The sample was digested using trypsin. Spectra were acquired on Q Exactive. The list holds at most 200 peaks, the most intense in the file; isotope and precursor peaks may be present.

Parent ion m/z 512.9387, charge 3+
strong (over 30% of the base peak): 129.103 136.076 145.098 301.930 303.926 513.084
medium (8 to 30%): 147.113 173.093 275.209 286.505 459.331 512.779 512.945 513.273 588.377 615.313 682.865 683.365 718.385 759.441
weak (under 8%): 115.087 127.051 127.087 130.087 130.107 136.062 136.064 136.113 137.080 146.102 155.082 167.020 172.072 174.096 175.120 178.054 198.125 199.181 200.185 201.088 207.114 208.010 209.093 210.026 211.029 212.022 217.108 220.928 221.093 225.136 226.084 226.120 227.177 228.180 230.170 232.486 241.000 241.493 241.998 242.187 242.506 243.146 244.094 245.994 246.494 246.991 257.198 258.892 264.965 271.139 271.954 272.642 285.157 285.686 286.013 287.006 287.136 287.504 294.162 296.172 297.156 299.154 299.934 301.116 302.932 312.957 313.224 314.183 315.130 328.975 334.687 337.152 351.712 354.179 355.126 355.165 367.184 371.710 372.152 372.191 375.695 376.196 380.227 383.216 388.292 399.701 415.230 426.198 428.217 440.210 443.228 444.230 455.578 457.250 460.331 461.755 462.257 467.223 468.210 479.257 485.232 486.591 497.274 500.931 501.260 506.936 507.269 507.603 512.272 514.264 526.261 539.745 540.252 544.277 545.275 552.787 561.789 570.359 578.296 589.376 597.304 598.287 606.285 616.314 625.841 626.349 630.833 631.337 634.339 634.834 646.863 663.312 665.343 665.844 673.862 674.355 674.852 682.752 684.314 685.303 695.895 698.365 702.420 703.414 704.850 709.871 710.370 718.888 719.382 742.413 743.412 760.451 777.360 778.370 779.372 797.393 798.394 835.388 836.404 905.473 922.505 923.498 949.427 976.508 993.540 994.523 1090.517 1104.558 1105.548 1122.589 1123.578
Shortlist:
1) TANKEAYGNEALKK [high]
Modified residues: none
Molecular formula: C66H109N19O23
Theoretical neutral mass: 1535.7944 Da
Error: -0.1 ppm
Bonds covered: 13 of 13
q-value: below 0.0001
Order taken from the database: none
Assignments:
m/z 147.11: y(1)
m/z 275.21: y(2)
m/z 388.29: y(3)
m/z 459.33: y(4)
m/z 230.17: y(4) 2+
m/z 588.38: y(5)
m/z 702.42: y(6)
m/z 351.71: y(6) 2+
m/z 759.44: y(7)
m/z 380.23: y(7) 2+
m/z 922.51: y(8)
m/z 461.76: y(8) 2+
m/z 993.54: y(9)
m/z 497.27: y(9) 2+
m/z 1122.59: y(10)
m/z 561.79: y(10) 2+
m/z 625.84: y(11) 2+
m/z 682.87: y(12) 2+
m/z 455.58: y(12) 3+
m/z 718.39: y(13) 2+
m/z 479.26: y(13) 3+
m/z 173.09: b(2)
m/z 287.14: b(3)
m/z 415.23: b(4)
m/z 544.28: b(5)
m/z 272.64: b(5) 2+
m/z 615.31: b(6)
m/z 778.37: b(7)
m/z 835.39: b(8)
m/z 539.75: b(10) 2+
m/z 129.10: y(1)-H2O
m/z 130.09: y(1)-NH3
m/z 257.20: y(2)-H2O
m/z 570.36: y(5)-H2O
m/z 285.69: y(5)-H2O 2+
m/z 742.41: y(7)-NH3
m/z 371.71: y(7)-NH3 2+
m/z 905.47: y(8)-NH3
m/z 976.51: y(9)-NH3
m/z 1104.56: y(10)-H2O
m/z 1105.55: y(10)-NH3
m/z 552.79: y(10)-H2O 2+
m/z 673.86: y(12)-H2O 2+
m/z 674.36: y(12)-NH3 2+
m/z 709.87: y(13)-NH3 2+
m/z 155.08: b(2)-H2O
m/z 526.26: b(5)-H2O
m/z 597.30: b(6)-H2O
m/z 598.29: b(6)-NH3
m/z 299.15: b(6)-H2O 2+
m/z 145.10: a(2)
m/z 506.94: p-H2O 3+
m/z 507.27: p-NH3 3+
m/z 172.07: int. GN
m/z 201.09: int. EA
m/z 221.09: int. YG
m/z 226.08: int. NE-H2O
m/z 242.19: int. LK
m/z 243.15: int. NK
m/z 244.09: int. NE
m/z 301.12: int. GNE
m/z 313.22: int. ALK
m/z 314.18: int. ANK
m/z 315.13: int. NEA
m/z 354.18: int. NKE-H2O
m/z 372.15: int. GNEA
m/z 372.19: int. NKE
m/z 428.22: int. NEAL
m/z 443.23: int. ANKE
m/z 136.08: immonium Y
m/z 130.11: y(1)-H2O iso1
m/z 137.08: immonium Y iso1
m/z 146.10: a(2) iso1
m/z 174.10: b(2) iso1
m/z 444.23: int. ANKE iso1
m/z 460.33: y(4) iso1
m/z 462.26: y(8) 2+ iso1
m/z 507.60: p-NH3 3+ iso1
m/z 589.38: y(5) iso1
m/z 616.31: b(6) iso1
m/z 674.85: y(12)-NH3 2+ iso1
m/z 683.37: y(12) 2+ iso1
m/z 710.37: y(13)-NH3 2+ iso1
m/z 718.89: y(13) 2+ iso1
m/z 743.41: y(7)-NH3 iso1
m/z 760.45: y(7) iso1
m/z 779.37: b(7) iso1